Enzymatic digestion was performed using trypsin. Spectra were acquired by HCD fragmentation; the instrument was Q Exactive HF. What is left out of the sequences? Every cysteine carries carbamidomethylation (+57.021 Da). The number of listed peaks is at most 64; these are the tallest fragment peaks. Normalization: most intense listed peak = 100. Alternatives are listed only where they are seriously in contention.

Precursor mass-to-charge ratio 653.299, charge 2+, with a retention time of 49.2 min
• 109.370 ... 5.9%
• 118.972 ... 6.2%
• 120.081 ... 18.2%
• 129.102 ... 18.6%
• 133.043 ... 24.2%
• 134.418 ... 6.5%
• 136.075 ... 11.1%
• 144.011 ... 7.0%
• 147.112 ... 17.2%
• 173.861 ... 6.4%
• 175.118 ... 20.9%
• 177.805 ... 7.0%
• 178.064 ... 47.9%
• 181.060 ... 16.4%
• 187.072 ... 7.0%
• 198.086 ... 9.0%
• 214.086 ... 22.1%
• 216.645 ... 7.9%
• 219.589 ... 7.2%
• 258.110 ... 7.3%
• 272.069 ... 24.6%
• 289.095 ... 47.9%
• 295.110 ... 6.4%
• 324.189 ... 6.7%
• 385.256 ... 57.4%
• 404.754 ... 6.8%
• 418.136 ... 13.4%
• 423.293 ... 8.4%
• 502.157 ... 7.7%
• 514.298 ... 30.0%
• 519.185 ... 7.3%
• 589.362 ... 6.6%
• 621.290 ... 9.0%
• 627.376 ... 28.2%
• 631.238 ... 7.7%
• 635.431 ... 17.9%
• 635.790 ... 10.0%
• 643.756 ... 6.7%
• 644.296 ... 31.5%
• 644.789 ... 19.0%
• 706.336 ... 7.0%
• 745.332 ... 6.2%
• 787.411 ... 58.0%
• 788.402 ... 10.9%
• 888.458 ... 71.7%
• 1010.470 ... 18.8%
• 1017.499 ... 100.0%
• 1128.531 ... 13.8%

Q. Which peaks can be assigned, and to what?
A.
a1 133.043
y1 175.118
b2-NH3 272.069
b2 289.095
y3 385.256
b3 418.136
b4-NH3 502.157
y4 514.298
b4 519.185
y5 627.376
p-H2O++ 644.296
p-NH3++ 644.789
y6 787.411
y7 888.458
y8 1017.499
y9-NH3 1128.531

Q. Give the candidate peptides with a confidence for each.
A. CQETCIEPIR, 99%

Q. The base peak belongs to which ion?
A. The ion y8 accounts for m/z 1017.499: the last 8 residues (ETCIEPIR), charge 1+.

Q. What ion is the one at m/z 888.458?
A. m/z 888.458 is labelled y7, which refers to the last 7 residues (TCIEPIR), charge 1+.

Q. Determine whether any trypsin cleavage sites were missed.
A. Missed cleavages: none.